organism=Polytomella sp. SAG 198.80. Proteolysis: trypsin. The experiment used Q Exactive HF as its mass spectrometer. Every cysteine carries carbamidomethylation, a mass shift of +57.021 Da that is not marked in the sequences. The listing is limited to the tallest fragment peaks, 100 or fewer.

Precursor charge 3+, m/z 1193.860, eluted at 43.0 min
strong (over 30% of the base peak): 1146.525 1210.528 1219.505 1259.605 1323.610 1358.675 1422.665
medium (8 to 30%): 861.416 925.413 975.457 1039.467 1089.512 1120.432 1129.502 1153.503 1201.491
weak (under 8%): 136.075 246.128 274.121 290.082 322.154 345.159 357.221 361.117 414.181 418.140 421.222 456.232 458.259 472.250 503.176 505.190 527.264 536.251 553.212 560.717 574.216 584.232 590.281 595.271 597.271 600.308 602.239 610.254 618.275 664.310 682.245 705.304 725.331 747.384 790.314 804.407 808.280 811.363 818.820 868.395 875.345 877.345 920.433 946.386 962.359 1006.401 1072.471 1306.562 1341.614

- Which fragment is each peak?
  136.08 imm. Y; 246.13 a2; 274.12 b2; 290.08 int. CE; 322.15 y2; 345.16 b3; 357.22 y3-CH4SO; 361.12 int. CEA; 418.14 int. CEAG; 421.22 y3; 472.25 y4-CH4SO; 505.19 b4; 536.25 y4; 590.28 a5; 600.31 y5-CH4SO; 618.28 b5; 664.31 y5; 705.30 b6; 811.36 y6; 861.42 y8-CH4SO; 868.40 y7; 877.35 b8; 925.41 y8; 975.46 y9-CH4SO; 1006.40 b9; 1039.47 y9; 1089.51 y10-CH4SO; 1120.43 b10; 1146.53 y11-CH4SO; 1153.50 y10; 1201.49 b11-H2O; 1210.53 y11; 1219.51 b11; 1259.61 y12-CH4SO; 1306.56 y12-NH3; 1323.61 y12; 1358.68 y13-CH4SO; 1422.67 y13

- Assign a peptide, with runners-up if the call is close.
  CLACLSGDENVCEAGYTGSIVLGNNGGFQDVM[Oxidation]R
Reliability: 99%

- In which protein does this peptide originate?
  Enoyl reductase (ER) domain-containing protein (PPAR00522_LOCUS15430, A0A7S0VAU5, Polytomella parva), residues 177 to 209.